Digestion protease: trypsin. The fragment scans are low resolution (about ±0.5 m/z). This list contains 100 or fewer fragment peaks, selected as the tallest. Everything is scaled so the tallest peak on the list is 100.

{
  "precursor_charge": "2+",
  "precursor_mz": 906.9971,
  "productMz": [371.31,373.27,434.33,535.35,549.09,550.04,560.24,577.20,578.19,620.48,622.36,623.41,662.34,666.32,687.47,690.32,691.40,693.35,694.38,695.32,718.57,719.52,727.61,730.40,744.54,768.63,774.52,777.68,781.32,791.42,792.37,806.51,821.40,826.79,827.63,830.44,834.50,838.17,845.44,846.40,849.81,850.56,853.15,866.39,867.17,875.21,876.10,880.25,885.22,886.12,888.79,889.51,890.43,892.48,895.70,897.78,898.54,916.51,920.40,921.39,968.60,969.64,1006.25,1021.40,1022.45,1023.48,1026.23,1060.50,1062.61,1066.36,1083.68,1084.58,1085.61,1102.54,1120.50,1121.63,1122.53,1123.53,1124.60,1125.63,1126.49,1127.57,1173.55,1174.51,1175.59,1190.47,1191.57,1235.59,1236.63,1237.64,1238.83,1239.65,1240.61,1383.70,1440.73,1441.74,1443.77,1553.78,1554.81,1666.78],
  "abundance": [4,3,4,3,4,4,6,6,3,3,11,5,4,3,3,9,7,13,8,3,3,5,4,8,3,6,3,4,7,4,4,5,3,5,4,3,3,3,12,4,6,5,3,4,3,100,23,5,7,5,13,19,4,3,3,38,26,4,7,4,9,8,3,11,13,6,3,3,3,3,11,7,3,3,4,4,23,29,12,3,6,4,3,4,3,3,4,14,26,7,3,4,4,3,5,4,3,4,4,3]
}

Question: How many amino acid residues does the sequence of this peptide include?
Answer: 16 residues.

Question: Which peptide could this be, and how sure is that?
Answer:
* TLRPM[+15.9949]DDAPIIQSVIK: confident

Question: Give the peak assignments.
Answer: 687.47 y6, 968.60 y9, 1083.68 y10, 371.31 b3, 730.40 b6, 845.44 b7, 916.51 b8, 1239.65 b11, 1553.78 b14, 846.40 b7 iso1, 1084.58 y10 iso1, 1554.81 b14 iso1

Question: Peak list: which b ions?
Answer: b3, b6, b7, b8, b11 and b14.

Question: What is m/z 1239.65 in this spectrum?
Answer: m/z 1239.65: b11, the first 11 residues (TLRPMDDAPII), charge 1+.